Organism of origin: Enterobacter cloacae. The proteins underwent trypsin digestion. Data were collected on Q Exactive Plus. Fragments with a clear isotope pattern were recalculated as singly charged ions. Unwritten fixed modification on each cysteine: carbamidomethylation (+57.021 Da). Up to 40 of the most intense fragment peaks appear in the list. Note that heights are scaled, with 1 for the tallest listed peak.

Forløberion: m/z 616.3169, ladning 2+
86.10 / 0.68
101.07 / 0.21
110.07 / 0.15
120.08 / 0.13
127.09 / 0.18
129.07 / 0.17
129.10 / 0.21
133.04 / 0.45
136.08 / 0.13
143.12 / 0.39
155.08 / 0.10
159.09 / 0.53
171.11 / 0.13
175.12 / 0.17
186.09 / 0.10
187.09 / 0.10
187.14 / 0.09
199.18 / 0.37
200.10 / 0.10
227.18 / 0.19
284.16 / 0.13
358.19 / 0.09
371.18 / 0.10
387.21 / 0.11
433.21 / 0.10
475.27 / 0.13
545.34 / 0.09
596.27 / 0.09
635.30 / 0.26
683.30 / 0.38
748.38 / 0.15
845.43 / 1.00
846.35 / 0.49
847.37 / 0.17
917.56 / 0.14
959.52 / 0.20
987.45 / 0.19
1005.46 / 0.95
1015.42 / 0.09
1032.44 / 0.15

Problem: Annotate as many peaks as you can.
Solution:
| m/z | ion |
|---|---|
| 175.12 | y1 |
| 475.27 | y5 |
| 635.30 | y6 |
| 748.38 | y7 |
| 845.43 | y8 |
| 1005.46 | y9 |
| 227.18 | b2 |
| 387.21 | b3 |
| 987.45 | y9-H2O |
| 199.18 | a2 |
| 371.18 | internal ICP |
| 86.10 | immonium L/I |
| 133.04 | immonium C(cam) |

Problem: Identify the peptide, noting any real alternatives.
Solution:
  LICPICSAAAR (confidence 99%)

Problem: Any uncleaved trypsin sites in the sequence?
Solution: Count: 0.

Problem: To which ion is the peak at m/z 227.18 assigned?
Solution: For m/z 227.18, the assignment is b2: the first 2 residues (LI), charge 1+.